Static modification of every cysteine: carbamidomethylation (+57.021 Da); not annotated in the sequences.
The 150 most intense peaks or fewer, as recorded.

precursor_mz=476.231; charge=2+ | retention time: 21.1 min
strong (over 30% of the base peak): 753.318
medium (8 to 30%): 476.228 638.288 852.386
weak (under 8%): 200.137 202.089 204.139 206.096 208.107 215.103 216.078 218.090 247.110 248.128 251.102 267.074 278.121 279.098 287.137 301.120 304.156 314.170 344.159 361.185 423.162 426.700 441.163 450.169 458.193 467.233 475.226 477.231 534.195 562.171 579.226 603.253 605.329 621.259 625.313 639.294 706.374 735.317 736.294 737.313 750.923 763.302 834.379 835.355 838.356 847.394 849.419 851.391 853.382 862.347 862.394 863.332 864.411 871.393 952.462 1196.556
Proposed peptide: VVDYNGER
Certainty: 0.99
Modified residues: none; Formula: C40H62N12O15; Monoisotopic mass: 950.4458 Da; Bond coverage: 5 of 7; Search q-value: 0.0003; Measured neutral mass: 950.447 Da
Peak labels: y6 (753.32); y5 (638.29); y7 (852.39); parent²⁺ (476.23); b3 (314.17); y6-NH3 (736.29); y3 (361.19); y7+i (853.38); y5+i (639.29); y4-NH3 (458.19); y5-NH3 (621.26); internal DY-CO (251.10); y6-H2O (735.32); internal VD (215.10); y7-H2O (834.38); y3-NH3 (344.16); y7-NH3 (835.36); internal DY (279.10); y7²⁺ (426.70); parent-H2O²⁺ (467.23); y2 (304.16); y2-NH3 (287.14)

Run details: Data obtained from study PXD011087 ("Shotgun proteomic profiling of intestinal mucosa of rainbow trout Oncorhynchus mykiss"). The biological material was derived from Oncorhynchus mykiss. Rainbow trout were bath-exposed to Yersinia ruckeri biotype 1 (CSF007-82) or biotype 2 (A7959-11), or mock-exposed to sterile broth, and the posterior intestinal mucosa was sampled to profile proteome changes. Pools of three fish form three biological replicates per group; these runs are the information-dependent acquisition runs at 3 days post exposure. Sample details: material: posterior intestinal mucosa; treatment: Yersinia ruckeri biotype 2 (A7959-11) bath exposure; time: 3 days post exposure; extract: FASP tryptic digest. Proteins were subjected to digestion with trypsin. Acquired on TripleTOF 5600.